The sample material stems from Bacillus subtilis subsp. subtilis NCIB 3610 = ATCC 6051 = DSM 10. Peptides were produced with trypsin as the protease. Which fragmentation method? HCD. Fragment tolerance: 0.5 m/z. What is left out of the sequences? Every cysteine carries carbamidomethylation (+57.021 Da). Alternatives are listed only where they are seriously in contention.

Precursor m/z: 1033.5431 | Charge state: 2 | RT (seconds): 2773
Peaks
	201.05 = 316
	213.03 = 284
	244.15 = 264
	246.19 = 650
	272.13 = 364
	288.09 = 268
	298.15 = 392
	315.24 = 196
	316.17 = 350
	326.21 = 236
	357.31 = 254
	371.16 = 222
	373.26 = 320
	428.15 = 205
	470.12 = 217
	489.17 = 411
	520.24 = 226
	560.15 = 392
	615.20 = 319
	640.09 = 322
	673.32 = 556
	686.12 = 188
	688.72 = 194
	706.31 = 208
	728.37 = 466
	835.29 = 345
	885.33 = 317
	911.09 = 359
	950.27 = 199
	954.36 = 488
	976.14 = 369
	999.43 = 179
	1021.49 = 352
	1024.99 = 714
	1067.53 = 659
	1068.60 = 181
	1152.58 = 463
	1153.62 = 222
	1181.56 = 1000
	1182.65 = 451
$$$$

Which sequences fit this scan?
DLTERLPEINPDLANEVK (99%)

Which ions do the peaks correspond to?
246.19,y2
489.17,y4
560.15,y5
673.32,y6
885.33,y8
999.43,y9
976.14,y17++
615.20,b5
728.37,b6
954.36,b8
1067.53,b9
1181.56,b10
911.09,b16++
201.05,a2
1068.60,b9 isotope
1182.65,b10 isotope